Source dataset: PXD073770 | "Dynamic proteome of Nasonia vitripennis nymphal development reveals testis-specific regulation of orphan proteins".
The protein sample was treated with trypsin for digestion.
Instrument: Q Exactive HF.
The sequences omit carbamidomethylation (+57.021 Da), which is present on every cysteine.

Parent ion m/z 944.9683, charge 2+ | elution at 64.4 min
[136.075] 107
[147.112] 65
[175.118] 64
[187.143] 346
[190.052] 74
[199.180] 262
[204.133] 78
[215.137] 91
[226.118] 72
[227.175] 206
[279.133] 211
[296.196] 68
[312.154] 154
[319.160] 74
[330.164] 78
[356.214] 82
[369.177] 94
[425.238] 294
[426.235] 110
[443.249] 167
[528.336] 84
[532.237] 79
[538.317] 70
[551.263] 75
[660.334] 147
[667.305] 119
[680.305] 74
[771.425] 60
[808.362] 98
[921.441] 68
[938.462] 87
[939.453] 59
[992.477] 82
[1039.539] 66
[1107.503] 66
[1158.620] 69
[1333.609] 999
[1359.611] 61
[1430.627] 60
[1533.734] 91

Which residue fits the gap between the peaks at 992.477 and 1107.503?
The spacing of 115.026 matches aspartate (D), whose residue mass is 115.027.

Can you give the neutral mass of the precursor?
1887.922 Da [(m/z − 1.00728) × 2].

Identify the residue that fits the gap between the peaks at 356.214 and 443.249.
Difference 87.035, in line with serine (S) (residue mass 87.032).

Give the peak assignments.
147.11 → y1 +K
551.26 → y5
680.31 → y6 +E
808.36 → y7 +Q
921.44 → y8 +I
992.48 → y9 +A
1107.50 → y10 +D
1333.61 → y12 +PE
667.31 → y12 2+
1533.73 → y14 +SL
227.18 → b2 +LI
356.21 → b3 +E
443.25 → b4 +S
425.24 → b4-H2O
538.32 → b5-H2O
199.18 → a2
312.15 → internal IES-H2O
330.16 → internal IES

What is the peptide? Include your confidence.
LIESLPEDAIQESTSEK
Est. probability: 90%

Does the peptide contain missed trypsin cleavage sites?
Count: 0.

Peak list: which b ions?
b2, b3 and b4.

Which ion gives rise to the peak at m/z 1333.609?
That's y12 at m/z 1333.609, in other words the last 12 residues (PEDAIQESTSEK), charge 1+.